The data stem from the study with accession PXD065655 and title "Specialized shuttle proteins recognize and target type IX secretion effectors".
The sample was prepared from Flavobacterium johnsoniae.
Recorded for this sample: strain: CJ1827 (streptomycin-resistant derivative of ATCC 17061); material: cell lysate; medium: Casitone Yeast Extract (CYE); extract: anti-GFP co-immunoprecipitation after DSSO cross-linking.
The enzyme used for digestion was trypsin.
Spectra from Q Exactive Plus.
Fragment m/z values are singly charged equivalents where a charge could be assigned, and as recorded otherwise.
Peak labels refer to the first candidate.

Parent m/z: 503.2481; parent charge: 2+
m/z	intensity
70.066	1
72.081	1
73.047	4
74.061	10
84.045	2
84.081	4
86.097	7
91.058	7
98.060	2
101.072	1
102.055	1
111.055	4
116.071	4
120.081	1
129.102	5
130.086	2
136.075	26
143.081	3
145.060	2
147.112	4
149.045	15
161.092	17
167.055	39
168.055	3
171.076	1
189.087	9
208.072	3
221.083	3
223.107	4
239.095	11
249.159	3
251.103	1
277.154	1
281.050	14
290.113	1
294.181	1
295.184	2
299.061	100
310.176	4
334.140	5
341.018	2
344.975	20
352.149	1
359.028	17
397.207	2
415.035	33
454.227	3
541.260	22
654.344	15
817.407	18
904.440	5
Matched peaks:
y1 +K: 147.11
y2 +Y: 310.18
y3 +S: 397.21
y4 +G: 454.23
y5 +S: 541.26
y6 +L: 654.34
y7 +Y: 817.41
y8 +S: 904.44
b2 +TS: 189.09
b3 +Y: 352.15
y1-18: 129.10
y1-17: 130.09
b2-18: 171.08
b3-18: 334.14
a1: 74.06
a2: 161.09
imm. K-17: 84.08
imm. L/I: 86.10
imm. Y: 136.08
Top hit: TSYLSGSYK
Estimated confidence: near certain, 99%
Modifications: none
Theoretical neutral mass: 1004.4815 Da
Intensity explained: 34%
Backbone bonds with an ion: 8 of 8
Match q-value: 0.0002
Protein's organism: Flavobacterium johnsoniae
Residues whose order the peaks leave open: none